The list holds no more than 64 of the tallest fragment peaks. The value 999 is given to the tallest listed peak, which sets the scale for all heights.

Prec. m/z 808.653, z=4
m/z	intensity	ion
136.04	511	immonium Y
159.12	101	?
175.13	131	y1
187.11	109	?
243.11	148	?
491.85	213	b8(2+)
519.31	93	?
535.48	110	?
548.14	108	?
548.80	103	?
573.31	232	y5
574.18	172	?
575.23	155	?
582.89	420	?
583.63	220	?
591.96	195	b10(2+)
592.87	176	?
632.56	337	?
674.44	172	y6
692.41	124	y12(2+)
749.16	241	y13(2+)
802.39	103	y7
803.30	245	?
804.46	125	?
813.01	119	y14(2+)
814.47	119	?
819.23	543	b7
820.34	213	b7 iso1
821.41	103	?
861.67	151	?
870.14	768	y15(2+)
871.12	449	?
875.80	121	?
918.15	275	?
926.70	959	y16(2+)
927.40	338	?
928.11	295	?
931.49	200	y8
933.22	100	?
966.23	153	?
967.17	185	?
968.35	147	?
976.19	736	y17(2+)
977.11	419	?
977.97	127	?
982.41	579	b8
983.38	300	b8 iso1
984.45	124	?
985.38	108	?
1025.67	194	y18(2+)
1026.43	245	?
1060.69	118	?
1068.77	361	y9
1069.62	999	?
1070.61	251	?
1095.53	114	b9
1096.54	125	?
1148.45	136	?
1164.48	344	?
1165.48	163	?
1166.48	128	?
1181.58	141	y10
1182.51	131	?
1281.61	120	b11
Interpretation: RM(ox)PCAEDYLSVVLNQLCVLHEKTPVSDR [fairly high, 85%]; RMP(ox)CAEDYLSVVLNQLCVLHEKTPVSDR [very low, 10%]
Localization is not certain.
Calculated mass: 3230.5886 Da
Matched intensity: 46%
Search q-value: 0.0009
Source protein: Albumin (ALB, P02768)
Organism: Homo sapiens
Order not shown by the fragments: R1-D7, C17-V18, P24-D27

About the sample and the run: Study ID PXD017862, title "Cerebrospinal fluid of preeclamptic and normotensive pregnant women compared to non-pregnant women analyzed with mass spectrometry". In terms of species, the sample is from Homo sapiens. Experimental condition: material: cerebrospinal fluid; clinical group: non-pregnant. The sample was digested using trypsin. Measured on Orbitrap Fusion Lumos (HCD). Fragment masses are of low resolution, good to about 0.5 m/z.